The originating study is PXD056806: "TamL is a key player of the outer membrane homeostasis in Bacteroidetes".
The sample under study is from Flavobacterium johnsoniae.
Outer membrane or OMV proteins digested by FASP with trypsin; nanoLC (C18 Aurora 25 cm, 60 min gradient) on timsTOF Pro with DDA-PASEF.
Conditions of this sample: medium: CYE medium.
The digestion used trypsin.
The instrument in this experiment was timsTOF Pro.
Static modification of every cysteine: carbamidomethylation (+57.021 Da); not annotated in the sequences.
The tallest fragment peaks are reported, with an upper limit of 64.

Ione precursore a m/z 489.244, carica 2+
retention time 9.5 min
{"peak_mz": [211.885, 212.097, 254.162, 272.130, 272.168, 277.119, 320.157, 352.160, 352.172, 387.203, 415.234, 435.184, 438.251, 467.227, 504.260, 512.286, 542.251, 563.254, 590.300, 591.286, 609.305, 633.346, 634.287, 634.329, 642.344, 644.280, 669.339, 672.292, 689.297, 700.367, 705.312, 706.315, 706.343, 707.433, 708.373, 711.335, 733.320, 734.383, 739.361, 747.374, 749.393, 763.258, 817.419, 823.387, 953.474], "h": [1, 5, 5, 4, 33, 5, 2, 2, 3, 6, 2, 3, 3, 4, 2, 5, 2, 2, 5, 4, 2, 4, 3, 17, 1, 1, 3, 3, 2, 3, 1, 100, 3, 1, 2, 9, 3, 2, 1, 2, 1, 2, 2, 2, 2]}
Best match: TFAN(deam)RDPR
Reliability: moderate
Assigned peaks: 272.168 = y2 +PR; 387.203 = y3 +D; 320.157 = b3 +TFA; 435.184 = b4 +N(deam); 591.286 = b5 +R; 706.315 = b6 +D; 711.335 = y6-H2O; 689.297 = b6-NH3